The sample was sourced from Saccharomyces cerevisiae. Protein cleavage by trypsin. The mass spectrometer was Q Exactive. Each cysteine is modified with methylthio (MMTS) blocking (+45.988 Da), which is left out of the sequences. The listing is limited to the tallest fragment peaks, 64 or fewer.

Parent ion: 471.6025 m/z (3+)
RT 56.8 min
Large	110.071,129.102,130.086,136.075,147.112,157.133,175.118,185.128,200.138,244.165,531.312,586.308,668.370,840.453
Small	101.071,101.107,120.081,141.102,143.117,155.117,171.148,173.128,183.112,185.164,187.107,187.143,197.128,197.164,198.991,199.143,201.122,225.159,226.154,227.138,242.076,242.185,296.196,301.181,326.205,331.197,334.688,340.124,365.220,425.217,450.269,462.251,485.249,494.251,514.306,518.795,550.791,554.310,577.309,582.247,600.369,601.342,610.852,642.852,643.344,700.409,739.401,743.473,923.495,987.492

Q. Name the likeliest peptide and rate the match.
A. KLALM(+15.99)TAHSLSPK (high)

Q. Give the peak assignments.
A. 147.112 is y1, 244.165 is y2, 331.197 is y3, 531.312 is y5, 668.370 is y6, 334.688 is y6²⁺, 739.401 is y7, 840.453 is y8, 987.492 is y9, 494.251 is y9²⁺, 550.791 is y10²⁺, 586.308 is y11²⁺, 642.852 is y12²⁺, 242.185 is b2, 129.102 is y1-H2O, 130.086 is y1-NH3, 226.154 is y2-H2O, 227.138 is y2-NH3, 923.495 is y9-CH4SO, 462.251 is y9-CH4SO²⁺, 485.249 is y9-H2O²⁺, 518.795 is y10-CH4SO²⁺, 554.310 is y11-CH4SO²⁺, 577.309 is y11-H2O²⁺, 610.852 is y12-CH4SO²⁺, 225.159 is b2-NH3, 296.196 is b3-NH3, 101.107 is a1, 450.269 is precursor-CH4SO³⁺, 110.071 is immonium H